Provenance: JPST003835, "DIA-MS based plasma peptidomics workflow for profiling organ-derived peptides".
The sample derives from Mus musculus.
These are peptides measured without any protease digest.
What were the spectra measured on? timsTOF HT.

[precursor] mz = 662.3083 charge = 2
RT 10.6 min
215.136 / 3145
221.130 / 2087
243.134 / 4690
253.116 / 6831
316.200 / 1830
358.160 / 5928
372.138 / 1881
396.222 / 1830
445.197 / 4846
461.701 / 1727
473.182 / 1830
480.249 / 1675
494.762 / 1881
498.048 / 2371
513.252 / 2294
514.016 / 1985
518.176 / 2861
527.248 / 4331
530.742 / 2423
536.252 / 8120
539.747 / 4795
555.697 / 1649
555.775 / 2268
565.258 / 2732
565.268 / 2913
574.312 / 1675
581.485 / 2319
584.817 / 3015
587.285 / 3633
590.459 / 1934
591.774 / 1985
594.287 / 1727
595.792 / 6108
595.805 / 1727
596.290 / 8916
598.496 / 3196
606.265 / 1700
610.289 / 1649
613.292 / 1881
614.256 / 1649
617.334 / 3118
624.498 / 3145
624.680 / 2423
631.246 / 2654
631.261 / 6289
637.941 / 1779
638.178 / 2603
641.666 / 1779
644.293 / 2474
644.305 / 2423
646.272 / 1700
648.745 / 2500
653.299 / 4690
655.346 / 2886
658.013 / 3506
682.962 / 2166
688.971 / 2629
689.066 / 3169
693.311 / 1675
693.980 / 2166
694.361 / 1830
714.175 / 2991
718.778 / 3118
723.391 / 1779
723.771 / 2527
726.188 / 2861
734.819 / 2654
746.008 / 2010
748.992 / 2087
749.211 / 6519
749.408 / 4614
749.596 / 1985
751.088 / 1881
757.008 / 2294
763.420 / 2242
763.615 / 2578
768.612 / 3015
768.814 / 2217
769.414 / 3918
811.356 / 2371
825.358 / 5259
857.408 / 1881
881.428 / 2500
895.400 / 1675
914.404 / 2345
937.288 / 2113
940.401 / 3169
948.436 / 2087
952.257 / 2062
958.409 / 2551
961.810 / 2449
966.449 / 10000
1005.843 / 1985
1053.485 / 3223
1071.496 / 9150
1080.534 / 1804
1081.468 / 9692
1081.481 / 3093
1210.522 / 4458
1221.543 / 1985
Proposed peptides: {"IEDSGEKPNTFS": "almost certain"}
Modified residues: none; Molecular formula: C56H86N14O23; Calculated mass: 1322.5990 Da; Bonds covered: 7 of 11; Species: Mus musculus; Precursor neutral mass: 1322.602 Da
Peaks accounted for:
215.136: a2
243.134: b2
253.116: y2
358.160: b3
445.197: b4
527.248: b10-H2O++
536.252: b10++
565.258: y5
631.261: b6
653.299: parent-H2O++
948.436: y9-H2O
966.449: y9
1053.485: b10-H2O
1071.496: b10
1081.481: y10
1210.522: y11